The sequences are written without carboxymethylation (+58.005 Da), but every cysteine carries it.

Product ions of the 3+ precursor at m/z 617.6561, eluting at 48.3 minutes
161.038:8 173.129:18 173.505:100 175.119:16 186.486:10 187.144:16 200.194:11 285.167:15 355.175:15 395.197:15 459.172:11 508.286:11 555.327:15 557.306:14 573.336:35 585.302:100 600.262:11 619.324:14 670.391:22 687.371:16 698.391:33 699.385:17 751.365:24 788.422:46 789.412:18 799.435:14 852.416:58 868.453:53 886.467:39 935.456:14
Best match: RQ(deam)VAELTSITDQLTM(ox)K
ID confidence: 80%
Could also be: something unlisted - 20%
Observed mass: 1849.946 Da
Peak labels: 395.20 y3, 508.29 y4, 751.37 y6, 852.42 y7, 585.30 b5, 698.39 b6, 799.44 b7, 886.47 b8, 687.37 y6-CH4SO, 788.42 y7-CH4SO, 868.45 b8-H2O, 557.31 a5, 670.39 a6

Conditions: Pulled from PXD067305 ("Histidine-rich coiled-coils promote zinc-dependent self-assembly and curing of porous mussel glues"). Sample species: Mytilus edulis. Gel bands reduced with DTT, alkylated with iodoacetic acid, trypsin digested; nano-LC on Acclaim PepMap C18, 3 h 2-35% acetonitrile gradient; Orbitrap Fusion, MS1 120,000 resolution, HCD MS2 at top speed. Proteolysis: trypsin. The mass spectrometer was Orbitrap Fusion.